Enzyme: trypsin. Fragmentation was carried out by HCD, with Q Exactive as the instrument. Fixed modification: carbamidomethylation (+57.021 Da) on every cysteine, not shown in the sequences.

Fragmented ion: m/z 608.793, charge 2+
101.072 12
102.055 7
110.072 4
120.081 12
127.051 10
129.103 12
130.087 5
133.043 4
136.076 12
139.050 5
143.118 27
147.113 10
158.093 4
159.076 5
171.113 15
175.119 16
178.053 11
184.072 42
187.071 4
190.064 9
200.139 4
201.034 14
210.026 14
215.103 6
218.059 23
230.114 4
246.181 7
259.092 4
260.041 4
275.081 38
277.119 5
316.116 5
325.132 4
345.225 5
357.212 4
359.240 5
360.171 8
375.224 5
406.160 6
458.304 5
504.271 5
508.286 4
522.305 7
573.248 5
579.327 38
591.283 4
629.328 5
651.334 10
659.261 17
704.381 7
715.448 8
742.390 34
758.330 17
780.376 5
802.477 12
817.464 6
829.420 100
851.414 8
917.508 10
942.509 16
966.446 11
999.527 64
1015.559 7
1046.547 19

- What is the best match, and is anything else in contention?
  GCGLSYGYAIR
Confidence: high

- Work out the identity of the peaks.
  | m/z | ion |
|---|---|
| 175.119 | y1 |
| 359.240 | y3 |
| 522.305 | y4 |
| 579.327 | y5 |
| 742.390 | y6 |
| 829.420 | y7 |
| 942.509 | y8 |
| 999.527 | y9 |
| 218.059 | b2 |
| 275.081 | b3 |
| 158.093 | y1-NH3 |
| 190.064 | a2 |
| 143.118 | int. GL-CO |
| 171.113 | int. GL |
| 133.043 | immonium C(cam) |
| 136.076 | immonium Y |

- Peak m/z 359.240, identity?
  The ion observed at m/z 359.240 is y3. It represents the last 3 residues (AIR), charge 1+.